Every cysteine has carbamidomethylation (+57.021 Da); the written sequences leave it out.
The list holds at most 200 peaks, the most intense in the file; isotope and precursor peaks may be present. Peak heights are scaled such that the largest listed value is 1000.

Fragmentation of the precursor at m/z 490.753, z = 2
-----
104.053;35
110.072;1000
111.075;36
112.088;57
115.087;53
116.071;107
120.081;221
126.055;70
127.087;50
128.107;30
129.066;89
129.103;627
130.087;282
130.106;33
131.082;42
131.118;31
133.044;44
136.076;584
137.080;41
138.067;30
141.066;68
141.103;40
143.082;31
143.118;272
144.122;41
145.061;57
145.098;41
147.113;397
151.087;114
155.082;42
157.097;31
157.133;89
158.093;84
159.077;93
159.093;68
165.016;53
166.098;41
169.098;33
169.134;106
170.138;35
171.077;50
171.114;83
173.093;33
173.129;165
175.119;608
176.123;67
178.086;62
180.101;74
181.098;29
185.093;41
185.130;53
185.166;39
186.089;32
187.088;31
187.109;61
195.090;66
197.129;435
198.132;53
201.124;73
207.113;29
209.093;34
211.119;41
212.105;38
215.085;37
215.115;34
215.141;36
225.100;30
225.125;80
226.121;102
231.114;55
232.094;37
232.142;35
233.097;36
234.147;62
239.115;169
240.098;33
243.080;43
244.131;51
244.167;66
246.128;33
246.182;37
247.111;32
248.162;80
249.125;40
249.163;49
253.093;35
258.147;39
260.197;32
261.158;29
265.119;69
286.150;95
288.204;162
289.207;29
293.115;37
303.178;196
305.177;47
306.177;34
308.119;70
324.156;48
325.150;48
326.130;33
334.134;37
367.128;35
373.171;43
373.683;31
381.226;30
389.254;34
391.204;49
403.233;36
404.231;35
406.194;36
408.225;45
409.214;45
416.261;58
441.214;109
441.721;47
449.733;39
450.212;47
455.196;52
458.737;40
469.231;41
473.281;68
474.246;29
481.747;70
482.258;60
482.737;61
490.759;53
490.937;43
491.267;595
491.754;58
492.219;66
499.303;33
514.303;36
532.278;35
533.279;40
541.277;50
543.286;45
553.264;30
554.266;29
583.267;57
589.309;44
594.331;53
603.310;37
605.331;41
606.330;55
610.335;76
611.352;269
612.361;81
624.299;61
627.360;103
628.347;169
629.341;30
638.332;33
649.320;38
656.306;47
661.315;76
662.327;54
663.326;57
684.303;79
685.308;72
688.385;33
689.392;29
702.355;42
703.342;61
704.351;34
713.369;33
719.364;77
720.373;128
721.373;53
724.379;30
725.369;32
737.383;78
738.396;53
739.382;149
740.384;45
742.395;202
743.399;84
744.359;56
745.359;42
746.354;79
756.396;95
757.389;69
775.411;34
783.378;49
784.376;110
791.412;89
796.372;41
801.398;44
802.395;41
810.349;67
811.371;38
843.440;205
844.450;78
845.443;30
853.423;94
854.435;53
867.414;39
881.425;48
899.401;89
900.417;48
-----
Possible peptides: {"HTMPPEIR": 0.95}
Theoretical neutral mass: 979.4909 Da | Backbone bonds with an ion: 6 of 7 | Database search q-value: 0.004 | Species: Bombyx mori | Measured neutral mass: 979.491 Da | Stretches of unproven order: P5-E6
What each peak is: y(1) +R (175.119), y(2) +I (288.204), y(4) +PE (514.303), y(5) +P (611.352), y(6) +M (742.395), y(7) +T (843.440), b(2) +HT (239.115), y(1)-NH3 (158.093), y(5)-NH3 (594.331), y(6)-H2O (724.379), y(6)-NH3 (725.369), b(4)-H2O^2 (225.100), a(2) (211.119), parent-H2O^2 (481.747), int. PPE (324.156), int. MPPE (455.196), immonium M (104.053), immonium H (110.072), immonium R-NH3 (112.088), immonium H isotope (111.075), y(1) isotope (176.123), y(2) isotope (289.207), y(5) isotope (612.361), y(6) isotope (743.399), y(7) isotope (844.450)

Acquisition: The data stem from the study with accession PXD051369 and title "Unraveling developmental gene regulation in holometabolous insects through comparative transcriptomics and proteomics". The sample material stems from Bombyx mori. Sample conditions: material: whole animal; time: pupa, day 3 post-pupation; stage: pupa. Digest: trypsin. The instrument in this experiment was Orbitrap Exploris 480; ions were fragmented by HCD.